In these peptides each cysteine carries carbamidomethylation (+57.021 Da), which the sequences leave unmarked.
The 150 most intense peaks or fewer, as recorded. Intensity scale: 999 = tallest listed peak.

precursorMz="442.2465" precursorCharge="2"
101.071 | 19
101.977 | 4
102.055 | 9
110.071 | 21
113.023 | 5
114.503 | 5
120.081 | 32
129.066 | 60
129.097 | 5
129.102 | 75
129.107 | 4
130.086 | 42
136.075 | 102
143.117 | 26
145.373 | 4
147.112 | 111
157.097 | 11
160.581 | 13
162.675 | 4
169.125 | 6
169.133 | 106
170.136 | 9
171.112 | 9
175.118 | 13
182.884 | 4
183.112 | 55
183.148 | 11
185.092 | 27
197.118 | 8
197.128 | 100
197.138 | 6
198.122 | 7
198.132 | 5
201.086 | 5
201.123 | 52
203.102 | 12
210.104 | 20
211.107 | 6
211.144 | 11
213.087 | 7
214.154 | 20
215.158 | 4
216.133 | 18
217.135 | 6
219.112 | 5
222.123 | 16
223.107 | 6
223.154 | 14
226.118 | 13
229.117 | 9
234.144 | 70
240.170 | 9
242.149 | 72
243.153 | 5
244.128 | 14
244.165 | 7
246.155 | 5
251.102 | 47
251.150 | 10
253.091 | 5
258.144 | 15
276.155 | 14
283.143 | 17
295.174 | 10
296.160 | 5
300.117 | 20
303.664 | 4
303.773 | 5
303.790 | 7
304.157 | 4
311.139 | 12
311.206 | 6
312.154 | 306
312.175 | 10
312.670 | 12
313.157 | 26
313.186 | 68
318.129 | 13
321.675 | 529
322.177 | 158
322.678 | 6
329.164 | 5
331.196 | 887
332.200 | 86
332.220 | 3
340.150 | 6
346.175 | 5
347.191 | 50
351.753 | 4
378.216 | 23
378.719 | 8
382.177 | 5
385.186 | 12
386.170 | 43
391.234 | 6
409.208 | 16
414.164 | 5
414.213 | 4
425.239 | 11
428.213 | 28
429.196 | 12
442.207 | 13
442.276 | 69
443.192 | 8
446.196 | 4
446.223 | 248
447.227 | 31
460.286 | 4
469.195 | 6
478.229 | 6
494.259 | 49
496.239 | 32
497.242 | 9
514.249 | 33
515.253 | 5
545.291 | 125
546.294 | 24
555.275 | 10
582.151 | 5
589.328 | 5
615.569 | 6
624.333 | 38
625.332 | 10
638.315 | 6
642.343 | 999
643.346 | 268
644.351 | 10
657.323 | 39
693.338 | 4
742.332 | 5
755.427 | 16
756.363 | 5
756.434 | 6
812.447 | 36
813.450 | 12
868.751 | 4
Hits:
1. AGLPVDPSK [near certain, 99%]
Modifications: none
Precursor mass error: -3.0 ppm
Intensity explained: 81%
Backbone bonds with an ion: 8 of 8
Order taken from the database: none
Ion assignments: 101.071 is a2; 129.066 is b2; 129.102 is y1-18; 130.086 is y1-17; 143.117 is int GL-28; 147.112 is y1; 157.097 is int PS-28; 169.133 is int PV-28; 170.136 is int PV-28 isotope; 171.112 is int GL; 183.148 is int LP-28; 185.092 is int PS; 197.128 is int PV; 198.132 is int PV isotope; 211.144 is int LP; 213.087 is int DP; 214.154 is a3; 215.158 is a3 isotope; 216.133 is y2-18; 217.135 is y2-18 isotope; 234.144 is y2; 242.149 is b3; 243.153 is b3 isotope; 300.117 is int DPS; 312.154 is int PVD; 312.670 is y6-18^2+; 313.157 is int PVD isotope; 313.186 is y3-18; 321.675 is y6^2+; 322.177 is y6^2+ isotope; 322.678 is y6^2+ 2nd isotope; 331.196 is y3; 332.200 is y3 isotope; 378.216 is y7^2+; 378.719 is y7^2+ isotope; 409.208 is int PVDP; 425.239 is int LPVD; 428.213 is y4-18; 429.196 is y4-17; 446.223 is y4; 447.227 is y4 isotope; 496.239 is int PVDPS; 497.242 is int PVDPS isotope; 545.291 is y5; 546.294 is y5 isotope; 624.333 is y6-18; 625.332 is y6-18 isotope; 642.343 is y6; 643.346 is y6 isotope; 644.351 is y6 2nd isotope; 755.427 is y7; 756.434 is y7 isotope; 812.447 is y8; 813.450 is y8 isotope

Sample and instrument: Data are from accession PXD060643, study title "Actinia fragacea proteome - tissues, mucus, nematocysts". The origin of the sample is Actinia fragacea. Experimental condition: extract: SDT buffer protein extract, trypsin digest. For digestion, trypsin was used. Fragmentation by HCD; spectra measured on Q Exactive HF.